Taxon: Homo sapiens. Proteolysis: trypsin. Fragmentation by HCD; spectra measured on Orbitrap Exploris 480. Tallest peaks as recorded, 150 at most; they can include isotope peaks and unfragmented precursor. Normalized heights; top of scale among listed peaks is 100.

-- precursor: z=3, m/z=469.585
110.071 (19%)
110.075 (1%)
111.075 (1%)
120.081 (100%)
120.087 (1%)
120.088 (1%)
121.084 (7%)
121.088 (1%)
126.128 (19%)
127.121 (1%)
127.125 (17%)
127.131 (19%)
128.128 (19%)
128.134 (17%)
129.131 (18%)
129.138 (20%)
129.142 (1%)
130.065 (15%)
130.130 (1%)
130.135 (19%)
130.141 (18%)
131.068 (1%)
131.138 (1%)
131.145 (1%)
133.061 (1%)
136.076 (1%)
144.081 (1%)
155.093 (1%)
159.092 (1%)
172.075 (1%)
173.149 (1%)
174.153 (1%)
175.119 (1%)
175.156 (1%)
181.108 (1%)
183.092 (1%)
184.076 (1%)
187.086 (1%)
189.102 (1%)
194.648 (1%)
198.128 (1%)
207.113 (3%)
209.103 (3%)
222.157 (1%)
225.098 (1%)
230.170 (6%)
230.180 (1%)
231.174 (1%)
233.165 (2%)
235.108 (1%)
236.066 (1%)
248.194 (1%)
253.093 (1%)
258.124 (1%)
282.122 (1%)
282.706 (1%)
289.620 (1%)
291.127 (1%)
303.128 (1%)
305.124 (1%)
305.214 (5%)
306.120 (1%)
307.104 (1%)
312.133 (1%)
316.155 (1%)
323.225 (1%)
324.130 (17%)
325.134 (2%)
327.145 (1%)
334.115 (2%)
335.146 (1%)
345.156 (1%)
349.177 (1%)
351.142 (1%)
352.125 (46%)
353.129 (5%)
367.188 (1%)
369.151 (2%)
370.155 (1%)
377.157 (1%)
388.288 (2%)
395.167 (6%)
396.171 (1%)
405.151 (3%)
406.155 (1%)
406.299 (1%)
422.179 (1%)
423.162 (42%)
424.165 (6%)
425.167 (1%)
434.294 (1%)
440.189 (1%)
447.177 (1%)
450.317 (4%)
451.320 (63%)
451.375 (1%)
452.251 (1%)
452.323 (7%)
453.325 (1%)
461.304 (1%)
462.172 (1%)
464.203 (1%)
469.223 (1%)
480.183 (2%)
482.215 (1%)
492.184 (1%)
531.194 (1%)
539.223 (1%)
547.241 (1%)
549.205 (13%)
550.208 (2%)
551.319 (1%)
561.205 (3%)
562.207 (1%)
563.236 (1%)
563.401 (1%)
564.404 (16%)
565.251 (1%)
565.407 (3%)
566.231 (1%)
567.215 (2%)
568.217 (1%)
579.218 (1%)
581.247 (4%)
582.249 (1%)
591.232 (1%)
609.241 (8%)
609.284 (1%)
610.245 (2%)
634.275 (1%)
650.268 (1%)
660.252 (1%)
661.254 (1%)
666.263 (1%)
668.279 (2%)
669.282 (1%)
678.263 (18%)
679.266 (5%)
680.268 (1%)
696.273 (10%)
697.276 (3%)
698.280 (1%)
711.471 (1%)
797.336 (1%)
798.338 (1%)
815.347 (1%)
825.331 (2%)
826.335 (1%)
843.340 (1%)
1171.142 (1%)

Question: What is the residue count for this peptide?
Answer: Residues: 9.

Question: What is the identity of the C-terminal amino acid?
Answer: Lysine, K.

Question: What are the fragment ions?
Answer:
110.071  immonium H
111.075  immonium H+i
120.081  immonium F
121.084  immonium F+i
126.128  reporter ion
127.121  reporter ion
127.125  reporter ion
127.131  reporter ion
128.128  reporter ion
128.134  reporter ion
129.131  reporter ion
129.138  reporter ion
129.142  reporter ion
130.130  reporter ion
130.135  reporter ion
130.141  reporter ion
131.138  reporter ion
131.145  reporter ion
159.092  immonium W
181.108  int. HA-CO
207.113  int. SF-CO
209.103  int. HA
225.098  int. DH-CO
235.108  int. SF
253.093  int. DH
258.124  int. AW
282.706  y2^2
305.124  b5^2
305.214  tag ion
324.130  a3
325.134  a3+i
327.145  int. AWS-H2O
334.115  b3-H2O
345.156  int. AWS
352.125  b3
353.129  b3+i
395.167  a4
396.171  a4+i
405.151  b4-H2O
406.155  b4-H2O+i
422.179  b7^2
423.162  b4
424.165  b4+i
425.167  b4+2i
434.294  y1-NH3
451.320  y1
452.323  y1+i
453.325  y1+2i
482.215  int. HAWS
564.404  y2
565.407  y2+i
581.247  a5
582.249  a5+i
591.232  b5-H2O
609.241  b5
610.245  b5+i
668.279  a6
669.282  a6+i
678.263  b6-H2O
679.266  b6-H2O+i
680.268  b6-H2O+2i
696.273  b6
697.276  b6+i
698.280  b6+2i
711.471  y3
815.347  a7
825.331  b7-H2O
826.335  b7-H2O+i
843.340  b7

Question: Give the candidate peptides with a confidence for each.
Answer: [Acetyl]-GDHAWSFLK[TMTpro]
Probability: 99%
Lower-ranked matches: n/a

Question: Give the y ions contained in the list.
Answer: y1, y2 and y3.

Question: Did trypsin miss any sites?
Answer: Missed sites: 0.